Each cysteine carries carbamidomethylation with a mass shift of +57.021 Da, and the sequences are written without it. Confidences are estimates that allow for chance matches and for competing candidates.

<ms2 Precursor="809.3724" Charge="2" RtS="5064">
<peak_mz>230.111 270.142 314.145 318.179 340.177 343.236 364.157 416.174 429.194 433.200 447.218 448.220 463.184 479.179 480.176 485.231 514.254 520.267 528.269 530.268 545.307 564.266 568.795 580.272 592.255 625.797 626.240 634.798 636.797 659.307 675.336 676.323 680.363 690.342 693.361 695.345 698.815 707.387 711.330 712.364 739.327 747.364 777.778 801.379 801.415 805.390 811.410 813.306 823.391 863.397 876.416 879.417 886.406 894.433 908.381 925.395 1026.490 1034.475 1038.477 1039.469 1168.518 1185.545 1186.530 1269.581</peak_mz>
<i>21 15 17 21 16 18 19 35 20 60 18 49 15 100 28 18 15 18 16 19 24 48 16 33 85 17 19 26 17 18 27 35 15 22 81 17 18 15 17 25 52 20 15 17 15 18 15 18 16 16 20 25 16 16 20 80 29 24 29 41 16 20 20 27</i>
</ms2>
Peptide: YAEDIFGELFTQAN
Confidence in the match: 99%
Modifications: none; Mass error: -3.5 ppm; Intensity explained: 51%; Bonds covered: 7 of 13; Species: Homo sapiens; Precursor neutral mass: 1616.730 Da; Stretches of unproven order: Y1-E3, G7-E8, T11-N14
Assigned peaks:
y3-H2O	314.15
int. IFG	318.18
b3	364.16
y4-NH3	416.17
y4	433.20
int. FTQA	448.22
b4	479.18
a5	564.27
y5	580.27
b5	592.26
y6-H2O	675.34
y6-NH3	676.32
y6	693.36
a6	711.33
b6	739.33
y8	879.42
b8	925.40
y9	1026.49
b9	1038.48
b10	1185.55

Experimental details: Taxon: Homo sapiens. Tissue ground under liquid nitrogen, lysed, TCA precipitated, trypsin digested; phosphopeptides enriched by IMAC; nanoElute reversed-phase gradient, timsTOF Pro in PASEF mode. Sample details: material: esophagogastric junction tissue. enzyme=trypsin.